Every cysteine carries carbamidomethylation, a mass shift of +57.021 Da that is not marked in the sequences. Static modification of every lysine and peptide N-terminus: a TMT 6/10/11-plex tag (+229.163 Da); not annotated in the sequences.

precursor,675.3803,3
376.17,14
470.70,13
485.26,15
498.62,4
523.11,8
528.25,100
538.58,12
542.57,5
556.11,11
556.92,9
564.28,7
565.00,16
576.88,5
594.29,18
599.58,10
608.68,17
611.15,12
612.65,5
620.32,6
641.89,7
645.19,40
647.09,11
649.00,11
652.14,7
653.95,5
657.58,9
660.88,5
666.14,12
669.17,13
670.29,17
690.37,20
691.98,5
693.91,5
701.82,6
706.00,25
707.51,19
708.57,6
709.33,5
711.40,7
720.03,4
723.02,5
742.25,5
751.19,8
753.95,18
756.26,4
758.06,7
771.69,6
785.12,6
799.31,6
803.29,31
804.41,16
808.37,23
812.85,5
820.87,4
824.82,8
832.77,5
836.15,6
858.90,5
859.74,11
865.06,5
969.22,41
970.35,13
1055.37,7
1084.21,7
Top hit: LSFLLHDPSDFFK
Match confidence: confident
Mass error: +0.3 ppm | Explained intensity: 34% | Bond coverage: 9 of 12 | Source protein: Transmembrane protein 130 (Tmem130, Q6NXM3) | Location: 156-168 | Protein's organism: Mus musculus | Residues the ladder does not order: L1-L4
Peak labels: y1 376.17; b6++ 470.70; y6++ 485.26; b7++ 528.25; b8++ 576.88; y8++ 611.15; b9++ 620.32; y3 670.29; b4 690.37; b11++ 751.19; b5 803.29; b5 isotope 804.41; b12++ 824.82

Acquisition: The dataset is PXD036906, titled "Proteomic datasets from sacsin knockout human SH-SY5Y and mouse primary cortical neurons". The sample derives from Mus musculus. Enzyme used for proteolysis: trypsin. Ions fragmented via CID. Expect fragment mass errors of up to 0.5 m/z.